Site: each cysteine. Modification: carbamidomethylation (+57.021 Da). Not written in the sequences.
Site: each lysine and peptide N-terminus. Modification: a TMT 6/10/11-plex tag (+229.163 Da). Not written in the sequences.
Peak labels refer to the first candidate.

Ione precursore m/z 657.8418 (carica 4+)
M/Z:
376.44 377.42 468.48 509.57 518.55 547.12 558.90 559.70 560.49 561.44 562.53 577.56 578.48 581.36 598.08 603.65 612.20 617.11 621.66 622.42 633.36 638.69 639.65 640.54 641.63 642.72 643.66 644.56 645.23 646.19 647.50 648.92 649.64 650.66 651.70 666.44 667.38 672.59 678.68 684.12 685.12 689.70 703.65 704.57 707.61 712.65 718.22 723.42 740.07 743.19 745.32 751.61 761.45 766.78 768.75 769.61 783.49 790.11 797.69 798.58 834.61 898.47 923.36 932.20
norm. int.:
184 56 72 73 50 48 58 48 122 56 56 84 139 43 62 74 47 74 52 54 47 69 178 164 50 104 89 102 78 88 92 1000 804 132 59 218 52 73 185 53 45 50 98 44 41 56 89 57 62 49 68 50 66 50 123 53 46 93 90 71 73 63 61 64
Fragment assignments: 376.44 y1 +K; 578.48 y2 +W(+15.99); 649.64 y3 +A; 718.22 y11²⁺; 790.11 y13²⁺ +GS; 666.44 b4; 834.61 b6 +PA; 797.69 b15²⁺; 560.49 y2-H2O; 703.65 b13-H2O²⁺; 377.42 y1 isotope; 650.66 y3 isotope; 667.38 b4 isotope
Top candidate: YDSAPATDGSGTALGWTVAW(+15.99)K - tentative; or YDSAPATDGSGTALGW(+15.99)TVAWK - doubtful
These differ only in where the modification sits.

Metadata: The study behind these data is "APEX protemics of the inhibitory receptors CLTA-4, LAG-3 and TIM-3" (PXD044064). Sampled organism(s): Mus musculus. The study asks whether T cell inhibitory receptors (CTLA-4, LAG3, TIM3) reside in distinct intracellular vesicle populations. APEX2 proximity labelling of the vesicular lumen was performed in primary mouse CD8+ cytotoxic T cells expressing APEX2/GFP-tagged receptors, with biotinylated proteins enriched and quantified by TMT 6-plex against negative controls. Experimental condition: strain: CL4 TCR transgenic BALB/c; material: CD8+ cytotoxic T cells; medium: IL-2 medium; extract: streptavidin pull-down of APEX2 biotinylated proteins. Enzyme: trypsin. For these measurements the instrument was Orbitrap Fusion and fragmentation was done by CID. Low-resolution MS/MS; allow 0.5 m/z on fragment masses.